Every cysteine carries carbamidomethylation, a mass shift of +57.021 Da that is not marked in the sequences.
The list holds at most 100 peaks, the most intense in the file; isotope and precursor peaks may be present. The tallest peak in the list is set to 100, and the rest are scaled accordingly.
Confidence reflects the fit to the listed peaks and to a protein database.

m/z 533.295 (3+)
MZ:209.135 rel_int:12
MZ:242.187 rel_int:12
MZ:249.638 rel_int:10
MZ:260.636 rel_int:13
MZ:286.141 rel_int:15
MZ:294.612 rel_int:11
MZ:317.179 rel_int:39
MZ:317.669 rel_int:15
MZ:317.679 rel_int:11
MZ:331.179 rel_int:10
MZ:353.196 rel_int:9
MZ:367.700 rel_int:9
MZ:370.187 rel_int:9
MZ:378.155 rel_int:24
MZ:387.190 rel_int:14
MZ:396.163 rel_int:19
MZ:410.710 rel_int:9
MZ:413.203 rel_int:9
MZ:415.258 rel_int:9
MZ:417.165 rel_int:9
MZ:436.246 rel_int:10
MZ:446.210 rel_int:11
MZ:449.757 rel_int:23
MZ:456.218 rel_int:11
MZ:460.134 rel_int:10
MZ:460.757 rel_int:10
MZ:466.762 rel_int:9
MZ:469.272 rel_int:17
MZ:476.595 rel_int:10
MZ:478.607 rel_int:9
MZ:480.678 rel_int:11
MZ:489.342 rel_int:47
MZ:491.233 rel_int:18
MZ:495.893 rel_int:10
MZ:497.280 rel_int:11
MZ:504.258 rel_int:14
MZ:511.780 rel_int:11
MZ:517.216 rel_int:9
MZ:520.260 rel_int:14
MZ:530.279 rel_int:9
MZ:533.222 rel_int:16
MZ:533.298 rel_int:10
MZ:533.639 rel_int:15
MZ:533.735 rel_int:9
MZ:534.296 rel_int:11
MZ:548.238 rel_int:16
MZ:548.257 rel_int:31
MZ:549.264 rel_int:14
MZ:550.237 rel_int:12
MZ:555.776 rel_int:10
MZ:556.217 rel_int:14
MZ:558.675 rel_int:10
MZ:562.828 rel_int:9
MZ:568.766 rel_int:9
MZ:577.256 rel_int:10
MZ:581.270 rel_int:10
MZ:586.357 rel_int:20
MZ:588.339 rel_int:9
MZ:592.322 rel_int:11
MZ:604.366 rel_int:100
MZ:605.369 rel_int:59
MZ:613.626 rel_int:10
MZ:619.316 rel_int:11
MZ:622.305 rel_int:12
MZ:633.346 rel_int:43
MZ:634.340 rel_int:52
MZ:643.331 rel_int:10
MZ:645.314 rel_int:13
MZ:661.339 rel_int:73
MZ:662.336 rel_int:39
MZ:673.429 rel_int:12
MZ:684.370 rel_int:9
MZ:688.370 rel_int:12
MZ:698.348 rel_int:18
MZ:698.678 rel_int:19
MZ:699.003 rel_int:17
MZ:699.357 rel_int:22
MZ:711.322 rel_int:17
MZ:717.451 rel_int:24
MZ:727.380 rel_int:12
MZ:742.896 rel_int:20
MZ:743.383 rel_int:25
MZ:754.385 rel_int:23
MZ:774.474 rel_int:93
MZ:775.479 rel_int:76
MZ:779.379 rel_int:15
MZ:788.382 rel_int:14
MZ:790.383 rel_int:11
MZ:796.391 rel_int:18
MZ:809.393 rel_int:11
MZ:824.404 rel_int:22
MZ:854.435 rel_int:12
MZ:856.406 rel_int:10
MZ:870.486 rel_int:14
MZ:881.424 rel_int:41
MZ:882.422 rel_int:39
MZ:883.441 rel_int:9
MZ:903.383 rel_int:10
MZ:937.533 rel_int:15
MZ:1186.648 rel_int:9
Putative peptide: LGS[-18.0106]HNGLYGLDTIKK 80%
Neutral mass: 1596.863 Da
Identified fragments: 604.366: y5; 774.474: y7; 775.479: y7 13C; 661.339: b7; 605.369: y5 13C; 489.342: y4; 633.346: a7; 881.424: b9; 882.422: b9 13C; 662.336: b7 13C; 548.257: b6; 717.451: y6; 378.155: internal GS[-18.0106]HN; 824.404: b8; 586.357: y5-H2O; 742.896: y14++; 491.233: b5; 469.272: y8++; 937.533: y8; 286.141: internal GLD; 520.260: a6; 387.190: internal GLDT; 549.264: b6 13C; 331.179: b7++; 460.757: y8-NH3++; 476.595: y13+++; 643.331: b7-H2O

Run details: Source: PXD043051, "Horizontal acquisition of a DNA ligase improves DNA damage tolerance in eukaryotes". The sample under study is from Adineta vaga. Experimental condition: material: whole animal soluble protein extract. The peptides come from proteins digested with trypsin. For these measurements the instrument was timsTOF Pro.